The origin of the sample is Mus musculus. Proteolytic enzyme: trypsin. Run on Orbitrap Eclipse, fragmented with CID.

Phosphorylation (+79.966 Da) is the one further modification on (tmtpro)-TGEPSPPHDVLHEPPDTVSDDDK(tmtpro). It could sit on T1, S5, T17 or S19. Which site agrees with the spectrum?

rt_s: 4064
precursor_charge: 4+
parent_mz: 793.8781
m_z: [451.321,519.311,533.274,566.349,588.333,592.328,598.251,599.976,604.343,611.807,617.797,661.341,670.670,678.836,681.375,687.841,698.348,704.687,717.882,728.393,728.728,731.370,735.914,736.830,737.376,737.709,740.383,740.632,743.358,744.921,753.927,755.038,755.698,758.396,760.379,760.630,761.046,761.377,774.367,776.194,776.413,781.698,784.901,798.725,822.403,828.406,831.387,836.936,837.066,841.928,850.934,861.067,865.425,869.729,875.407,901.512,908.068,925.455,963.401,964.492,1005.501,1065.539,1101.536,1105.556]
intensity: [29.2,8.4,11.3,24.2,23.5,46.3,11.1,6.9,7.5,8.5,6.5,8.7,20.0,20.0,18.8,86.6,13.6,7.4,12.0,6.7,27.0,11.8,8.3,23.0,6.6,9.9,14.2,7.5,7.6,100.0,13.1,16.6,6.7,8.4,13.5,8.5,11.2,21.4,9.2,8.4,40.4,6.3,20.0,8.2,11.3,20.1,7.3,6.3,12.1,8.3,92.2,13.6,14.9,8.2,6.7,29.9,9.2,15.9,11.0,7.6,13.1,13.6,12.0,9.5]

The answer is S19, corresponding to (tmtpro)-TGEPSPPHDVLHEPPDTVS(ph)DDDK(tmtpro). Ion evidence (b(18)^3 at 737.376, y(5) at 963.401 and b(18)^2 at 1105.556) fits S19, not T17. When tested against y(10)^2 at 736.830, b(5) at 776.413 and b(13)^2 at 850.934, the placement at S19 holds and the placement at S5 does not. Placement on S19 fits b(3) at 592.328, b(5) at 776.413 and b(13)^2 at 850.934; placement on T1 does not.

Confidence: almost certain
Assigned peaks: y(1) at 451.321, y(2) at 566.349, y(3) at 681.375, y(5) at 963.401, y(10)^2 at 736.830, y(20)^3 at 861.067, b(3) at 592.328, b(5) at 776.413, b(9)^2 at 611.807, b(10)^2 at 661.341, b(11)^2 at 717.882, b(13)^2 at 850.934, b(14)^3 at 599.976, b(16)^2 at 1005.501, b(16)^3 at 670.670, b(18)^2 at 1105.556, b(18)^3 at 737.376, b(20)^3 at 831.387, b(21)^3 at 869.729, b(22)^3 at 908.068, y(5)-H3PO4 at 865.425, y(6)-H3PO4 at 964.492, y(7)-H3PO4 at 1065.539, y(7)-H3PO4^2 at 533.274, y(10)-H3PO4^2 at 687.841, y(17)-H3PO4^2 at 1101.536, b(5)-H2O at 758.396, b(13)-H2O^2 at 841.928, b(18)^3+i at 737.709